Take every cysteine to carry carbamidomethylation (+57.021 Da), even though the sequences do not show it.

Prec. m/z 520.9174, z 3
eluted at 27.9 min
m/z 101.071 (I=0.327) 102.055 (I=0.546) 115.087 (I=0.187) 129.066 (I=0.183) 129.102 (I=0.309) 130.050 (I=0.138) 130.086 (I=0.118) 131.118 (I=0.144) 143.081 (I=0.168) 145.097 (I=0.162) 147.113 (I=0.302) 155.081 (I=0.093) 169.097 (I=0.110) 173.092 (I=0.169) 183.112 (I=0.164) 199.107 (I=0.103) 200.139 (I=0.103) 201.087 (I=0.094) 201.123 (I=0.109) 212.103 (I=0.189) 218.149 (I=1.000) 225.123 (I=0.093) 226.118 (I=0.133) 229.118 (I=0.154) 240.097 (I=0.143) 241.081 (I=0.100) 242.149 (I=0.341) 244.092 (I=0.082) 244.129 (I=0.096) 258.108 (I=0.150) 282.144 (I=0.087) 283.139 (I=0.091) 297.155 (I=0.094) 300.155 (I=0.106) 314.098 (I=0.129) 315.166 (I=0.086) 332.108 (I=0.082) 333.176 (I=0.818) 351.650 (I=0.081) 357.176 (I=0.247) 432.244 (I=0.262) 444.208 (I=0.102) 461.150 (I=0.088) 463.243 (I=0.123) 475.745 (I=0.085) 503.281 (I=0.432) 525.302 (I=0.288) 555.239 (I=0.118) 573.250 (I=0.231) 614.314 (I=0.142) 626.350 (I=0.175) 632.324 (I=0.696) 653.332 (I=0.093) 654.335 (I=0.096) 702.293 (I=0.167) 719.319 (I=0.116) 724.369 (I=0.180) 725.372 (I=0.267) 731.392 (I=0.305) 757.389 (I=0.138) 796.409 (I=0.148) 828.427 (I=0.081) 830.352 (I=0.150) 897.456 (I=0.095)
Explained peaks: y1 (147.113); y2 (218.149); y3 (333.176); y4 (432.244); y5 (503.281); y6 (632.324); y7 (731.392); b2 (242.149); b3 (357.176); b4 (444.208); b5 (573.250); b6 (702.293); b7 (830.352); y1-H2O (129.102); y1-NH3 (130.086); y2-H2O (200.139); y2-NH3 (201.123); y3-H2O (315.166); y6-H2O (614.314); b2-NH3 (225.123); b5-H2O (555.239); internal EA-CO (173.092); internal EA (201.087); internal VE (229.118); internal EQ-H2O (240.097); internal QD (244.092); internal EQ (258.108); internal VEA-H2O (282.144); internal VEA (300.155); internal DSE-H2O (314.098); internal DSE (332.108); internal DSEE (461.150); immonium Q (101.071); immonium E (102.055)
Sequence: LQDSEEQVEAVN[+0.9840]AK
Reliability: 99%
Modifications: deamidation on N12
Molecular formula: C64H105N17O28
Calculated monoisotopic mass: 1559.7315 Da
Share of listed intensity explained: 67%
Backbone bonds with an ion: 12 of 13
Taxon: Homo sapiens
Neutral mass: 1559.730 Da
Residues the ladder does not order: L1-Q2

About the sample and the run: The sample was taken from Homo sapiens. Sample details: method: strong cation exchange fractionation; extract: strong cation exchange peptide fraction; fraction: SCX fraction 2. Proteins were cut into peptides with trypsin. Fragmented by HCD.